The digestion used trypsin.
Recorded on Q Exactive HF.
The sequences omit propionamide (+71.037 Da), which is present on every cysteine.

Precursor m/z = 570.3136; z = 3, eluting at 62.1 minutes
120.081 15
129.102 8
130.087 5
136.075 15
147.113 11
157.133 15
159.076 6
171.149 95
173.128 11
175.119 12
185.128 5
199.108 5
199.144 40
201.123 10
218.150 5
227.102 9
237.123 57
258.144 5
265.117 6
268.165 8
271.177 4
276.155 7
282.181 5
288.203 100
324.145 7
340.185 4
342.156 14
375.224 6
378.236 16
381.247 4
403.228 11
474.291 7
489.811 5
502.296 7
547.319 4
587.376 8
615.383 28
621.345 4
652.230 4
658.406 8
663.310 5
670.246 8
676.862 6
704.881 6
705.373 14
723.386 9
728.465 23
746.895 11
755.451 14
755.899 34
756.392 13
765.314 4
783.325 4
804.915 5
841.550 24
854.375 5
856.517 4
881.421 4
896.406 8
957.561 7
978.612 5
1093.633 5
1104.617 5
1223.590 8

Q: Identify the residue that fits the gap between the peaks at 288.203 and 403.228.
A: The spacing comes out at 115.025. That corresponds to aspartate (D), residue mass 115.027.

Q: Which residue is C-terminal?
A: It is arginine (R).

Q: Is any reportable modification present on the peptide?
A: Yes, the peptide bears deamidation on N8.

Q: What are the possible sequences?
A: VVTGGSDN[Deamidated]HLILVDLR (very high)

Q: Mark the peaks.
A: 175.119 -> y1 | 288.203 -> y2 | 403.228 -> y3 | 502.296 -> y4 | 615.383 -> y5 | 728.465 -> y6 | 841.550 -> y7 | 978.612 -> y8 | 489.811 -> y8²⁺ | 1093.633 -> y9 | 547.319 -> y9²⁺ | 676.862 -> y12²⁺ | 705.373 -> y13²⁺ | 755.899 -> y14²⁺ | 199.144 -> b2 | 271.177 -> y2-NH3 | 746.895 -> y14-H2O²⁺ | 282.181 -> b3-H2O | 171.149 -> a2 | 159.076 -> int TG | 173.128 -> int VT-CO | 201.123 -> int VT | 258.144 -> int VTG

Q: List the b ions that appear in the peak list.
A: b2.

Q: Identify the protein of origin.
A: Serine hydroxymethyltransferase, cytosolic (SHMT1, Q5E9P9), residues 349 to 364.

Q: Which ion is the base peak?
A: The peak at m/z 288.203 belongs to y2, i.e. the last 2 residues (LR), charge 1+.